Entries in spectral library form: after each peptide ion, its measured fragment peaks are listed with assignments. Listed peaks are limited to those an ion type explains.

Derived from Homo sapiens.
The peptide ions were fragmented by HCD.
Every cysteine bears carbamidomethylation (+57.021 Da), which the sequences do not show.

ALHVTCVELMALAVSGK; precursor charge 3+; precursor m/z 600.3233
129.102 / 55.3 [y1-H2O]
157.133 / 18.5 [a2]
201.123 / 17.5 [int(VT)]
204.133 / 19.6 [y2]
291.165 / 70.0 [y3]
315.166 / 28.1 [int(AVSG)]
322.186 / 31.2 [b3]
387.202 / 10.4 [int(MALA)]
390.233 / 36.8 [y4]
421.252 / 19.3 [b4]
461.268 / 60.3 [y5]
522.301 / 20.2 [b5]
574.357 / 53.2 [y6]
645.392 / 94.9 [y7]
664.324 / 17.5 [b6-H2O]
682.333 / 31.3 [b6]
776.430 / 68.9 [y8]
781.403 / 34.4 [b7]
889.509 / 28.9 [y9]
910.443 / 100.0 [b8]
1023.522 / 48.5 [b9]
Reliability: confident, 99%

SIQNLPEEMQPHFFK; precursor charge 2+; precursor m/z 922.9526
173.128 / 17.6 [a2]
201.123 / 10.6 [b2]
235.119 / 8.6 [int(PH)]
242.149 / 3.2 [int(IQ)]
243.108 / 29.4 [int(QN)]
311.171 / 8.8 [b3-H2O]
329.182 / 14.4 [b3]
356.192 / 13.9 [int(IQN)]
425.212 / 3.3 [b4-H2O]
426.199 / 3.7 [b4-NH3]
441.247 / 5.3 [y3]
443.224 / 21.4 [b4]
528.315 / 5.0 [a5]
538.295 / 3.8 [b5-H2O]
539.278 / 8.3 [b5-NH3]
556.307 / 27.1 [b5]
578.305 / 4.6 [y4]
615.242 / 5.3 [int(PEEMQ)]
645.298 / 11.4 [y10(2+)]
675.360 / 42.8 [y5]
934.461 / 3.6 [y7]
1063.495 / 4.8 [y8]
1192.549 / 3.5 [y9]
1271.598 / 3.8 [y10-H2O]
1289.596 / 100.0 [y10]
1402.671 / 8.8 [y11]
1516.720 / 4.4 [y12]
1517.717 / 4.8 [y12 isotope]
Reliability: confident, 99%

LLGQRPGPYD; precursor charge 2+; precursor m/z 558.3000
199.180 / 48.0 [a2]
227.175 / 11.2 [b2]
394.159 / 3.0 [y3]
548.236 / 11.2 [y5]
568.355 / 4.0 [b5]
704.333 / 2.8 [y6]
832.392 / 8.0 [y7]
889.414 / 100.0 [y8]
1002.505 / 18.1 [y9]
Reliability: fairly confident, 90%

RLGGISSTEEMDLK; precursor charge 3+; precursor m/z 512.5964
102.055 / 29.0 [E immonium]
104.053 / 13.1 [M immonium]
129.102 / 100.0 [y1-H2O]
130.086 / 26.2 [y1-NH3]
147.113 / 49.7 [y1]
258.143 / 9.4 [int(GIS)]
260.196 / 39.4 [y2]
384.235 / 39.3 [b4]
469.324 / 25.4 [a5]
497.319 / 38.6 [b5]
566.342 / 9.4 [b6-H2O]
584.350 / 20.5 [b6]
625.290 / 9.5 [y12-NH3(2+)]
635.302 / 19.0 [y5]
653.372 / 9.5 [b7-H2O]
764.346 / 18.3 [y6]
Reliability: confident, 99%

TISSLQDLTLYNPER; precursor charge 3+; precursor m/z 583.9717
101.071 / 17.6 [Q immonium]
102.055 / 8.4 [E immonium]
136.075 / 40.7 [Y immonium]
173.128 / 15.6 [int(IS-CO)]
175.119 / 34.1 [y1]
187.144 / 100.0 [a2]
201.124 / 10.6 [int(IS)]
215.139 / 21.6 [b2]
242.149 / 13.1 [int(LQ)]
244.092 / 9.2 [int(QD)]
341.144 / 8.8 [int(NPE)]
357.176 / 9.9 [int(LQD)]
384.187 / 10.9 [y3-NH3]
401.214 / 23.0 [y3]
515.257 / 23.9 [y4]
678.318 / 51.8 [y5]
745.378 / 14.7 [b7]
791.403 / 25.4 [y6]
892.448 / 29.8 [y7]
Reliability: confident, 99%